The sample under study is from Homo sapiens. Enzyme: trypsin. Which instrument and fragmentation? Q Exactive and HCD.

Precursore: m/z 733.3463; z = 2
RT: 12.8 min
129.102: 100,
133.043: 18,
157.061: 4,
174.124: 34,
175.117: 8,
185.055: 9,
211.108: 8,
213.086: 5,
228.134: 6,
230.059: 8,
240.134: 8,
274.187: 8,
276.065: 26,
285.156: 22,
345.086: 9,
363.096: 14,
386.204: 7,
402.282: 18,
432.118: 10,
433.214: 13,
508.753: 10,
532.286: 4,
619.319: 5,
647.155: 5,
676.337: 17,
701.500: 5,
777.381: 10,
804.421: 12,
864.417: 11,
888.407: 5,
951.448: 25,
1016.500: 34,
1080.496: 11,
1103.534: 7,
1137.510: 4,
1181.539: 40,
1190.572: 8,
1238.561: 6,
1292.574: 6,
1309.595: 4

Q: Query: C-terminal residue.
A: It is arginine (R).

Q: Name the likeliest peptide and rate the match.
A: [Carbamidomethyl]-VQTESSTGSVGSNR (85%); alternatively something else (15%)

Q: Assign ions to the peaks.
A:
129.102 a1
175.117 y1
285.156 b2
386.204 b3
433.214 y4
532.286 y5
619.319 y6
676.337 y7
777.381 y8
864.417 y9
951.448 y10
1080.496 y11
1181.539 y12
1292.574 y13-NH3
1309.595 y13

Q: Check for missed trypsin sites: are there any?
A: No site was missed.

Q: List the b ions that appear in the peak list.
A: b2 and b3.